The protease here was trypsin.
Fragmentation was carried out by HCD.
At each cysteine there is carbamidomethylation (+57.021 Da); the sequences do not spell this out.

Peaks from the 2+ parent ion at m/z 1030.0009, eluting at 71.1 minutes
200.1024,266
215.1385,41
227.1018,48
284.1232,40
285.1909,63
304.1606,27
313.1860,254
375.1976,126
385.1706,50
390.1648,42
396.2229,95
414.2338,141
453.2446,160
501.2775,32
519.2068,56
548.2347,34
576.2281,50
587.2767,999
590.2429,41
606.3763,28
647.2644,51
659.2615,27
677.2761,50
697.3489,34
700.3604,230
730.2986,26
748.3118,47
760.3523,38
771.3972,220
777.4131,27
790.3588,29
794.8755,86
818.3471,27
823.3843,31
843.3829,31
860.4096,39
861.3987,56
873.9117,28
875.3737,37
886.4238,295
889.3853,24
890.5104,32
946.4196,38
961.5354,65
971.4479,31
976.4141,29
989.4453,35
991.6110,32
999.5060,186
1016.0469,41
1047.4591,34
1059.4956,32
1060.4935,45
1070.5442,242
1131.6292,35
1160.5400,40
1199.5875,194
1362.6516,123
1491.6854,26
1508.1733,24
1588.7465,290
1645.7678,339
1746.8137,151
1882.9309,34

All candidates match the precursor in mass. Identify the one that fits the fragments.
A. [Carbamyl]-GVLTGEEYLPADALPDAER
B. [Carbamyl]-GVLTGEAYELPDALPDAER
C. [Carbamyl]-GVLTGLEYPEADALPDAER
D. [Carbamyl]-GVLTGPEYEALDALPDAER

D

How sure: very strong
Explained peaks:
- y2, 304.16
- y3, 375.20
- y5, 587.28
- y6, 700.36
- y7, 771.40
- y8, 886.42
- y9, 999.51
- y10, 1070.54
- y11, 1199.59
- y12, 1362.65
- y13, 1491.69
- y14, 1588.75
- y14^2, 794.88
- y15, 1645.77
- y15^2, 823.38
- y16, 1746.81
- y16^2, 873.91
- b2, 200.10
- b3, 313.19
- b4, 414.23
- b7, 697.35
- b8, 860.41
- b9, 989.45
- b10, 1060.49
- b4-H2O, 396.22
- b5-H2O, 453.24
- b9-H2O, 971.45
- a3, 285.19
- internal LT, 215.14
- internal PE, 227.10
- internal GPE, 284.12
- internal TGPE, 385.17
- internal PEY, 390.16
- internal PEYE, 519.21
- internal PEYEA, 590.24